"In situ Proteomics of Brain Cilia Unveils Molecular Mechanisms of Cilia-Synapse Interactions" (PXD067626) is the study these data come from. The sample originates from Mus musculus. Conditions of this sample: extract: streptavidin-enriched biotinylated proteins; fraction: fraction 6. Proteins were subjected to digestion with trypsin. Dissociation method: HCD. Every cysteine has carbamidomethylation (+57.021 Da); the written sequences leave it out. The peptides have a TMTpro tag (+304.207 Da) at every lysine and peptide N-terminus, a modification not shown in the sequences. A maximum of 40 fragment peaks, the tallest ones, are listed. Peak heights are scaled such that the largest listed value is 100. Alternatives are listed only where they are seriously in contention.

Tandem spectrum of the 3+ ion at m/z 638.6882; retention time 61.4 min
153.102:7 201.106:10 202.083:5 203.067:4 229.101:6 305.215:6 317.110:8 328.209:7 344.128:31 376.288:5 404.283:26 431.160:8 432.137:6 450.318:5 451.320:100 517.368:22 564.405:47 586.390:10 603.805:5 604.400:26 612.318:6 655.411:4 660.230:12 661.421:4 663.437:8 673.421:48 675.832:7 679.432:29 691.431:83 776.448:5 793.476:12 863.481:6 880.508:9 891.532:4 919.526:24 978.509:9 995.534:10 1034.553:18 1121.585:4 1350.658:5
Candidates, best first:
1) VLSSPMDSNDLK - 99%
Molecular formula: C70[13C]14H142N16[15N]4O27S
Calculated mass: 1913.0425 Da
Error: +0.1 ppm
Intensity explained: 95%
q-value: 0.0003
From protein: ATP-dependent (S)-NAD(P)H-hydrate dehydratase (Naxd, Q9CZ42)
Residues: 213-224
Taxon: Mus musculus
Specificity: one end was not made by the enzyme
Order taken from the database: P5-M6
Assignments: y1 (451.320), y2 (564.405), y3 (679.432), y4 (793.476), y5 (880.508), y6 (995.534), y8++ (612.318), b1 (404.283), b2 (517.368), b3 (604.400), b4 (691.431), b6 (919.526), b7 (1034.553), b8 (1121.585), b10 (1350.658), y3-H2O (661.421), y4-NH3 (776.448), y5-NH3 (863.481), y6-NH3 (978.509), y8-NH3++ (603.805), b3-H2O (586.390), b4-H2O (673.421), a1 (376.288), a4 (663.437), a6 (891.532), internal PM-CO (201.106), internal SN (202.083), internal DS (203.067), internal PM (229.101), internal DSN (317.110), internal PMD (344.128), internal SPMD (431.160), internal DSND (432.137), internal PMDSND (660.230), intact tag (305.215)